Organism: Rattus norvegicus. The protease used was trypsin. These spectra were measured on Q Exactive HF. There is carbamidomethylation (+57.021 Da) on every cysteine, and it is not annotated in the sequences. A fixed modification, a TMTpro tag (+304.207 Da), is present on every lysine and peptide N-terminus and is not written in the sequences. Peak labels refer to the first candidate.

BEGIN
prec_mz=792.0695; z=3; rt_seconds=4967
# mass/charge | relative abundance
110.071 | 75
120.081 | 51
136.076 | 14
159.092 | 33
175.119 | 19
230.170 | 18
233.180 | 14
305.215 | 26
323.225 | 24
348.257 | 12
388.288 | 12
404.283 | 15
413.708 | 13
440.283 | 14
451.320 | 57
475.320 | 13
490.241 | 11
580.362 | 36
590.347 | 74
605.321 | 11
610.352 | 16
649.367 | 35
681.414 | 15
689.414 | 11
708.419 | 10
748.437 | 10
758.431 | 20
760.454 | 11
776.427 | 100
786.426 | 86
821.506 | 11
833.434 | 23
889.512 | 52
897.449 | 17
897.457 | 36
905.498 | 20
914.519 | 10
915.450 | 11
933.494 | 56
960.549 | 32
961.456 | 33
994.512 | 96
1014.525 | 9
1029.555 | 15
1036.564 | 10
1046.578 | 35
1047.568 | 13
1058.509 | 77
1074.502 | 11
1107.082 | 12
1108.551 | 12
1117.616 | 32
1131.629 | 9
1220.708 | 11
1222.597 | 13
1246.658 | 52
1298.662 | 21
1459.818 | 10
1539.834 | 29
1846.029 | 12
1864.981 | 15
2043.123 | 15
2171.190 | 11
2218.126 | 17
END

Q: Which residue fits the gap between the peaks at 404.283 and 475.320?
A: Observed difference: 71.037. Matching residue: alanine (A). Residue mass: 71.037.

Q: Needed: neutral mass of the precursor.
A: It comes to 2373.187 Da, via (m/z − 1.00728) × 3.

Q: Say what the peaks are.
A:
175.119: y1 +R
490.241: y3 +WE
961.456: y7
1058.509: y8 +P
404.283: b1 +V
475.320: b2 +A
590.347: b3 +D
776.427: b4 +W
889.512: b5 +L
960.549: b6 +A
897.457: y7-CH4SO
994.512: y8-CH4SO
1108.551: y9-CH4SO
1222.597: y10-CH4SO
748.437: a4
159.092: W immonium
305.215: cleaved tag

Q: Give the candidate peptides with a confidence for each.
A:
1) VADWLAQNNPPQM[Oxidation]VWER	0.99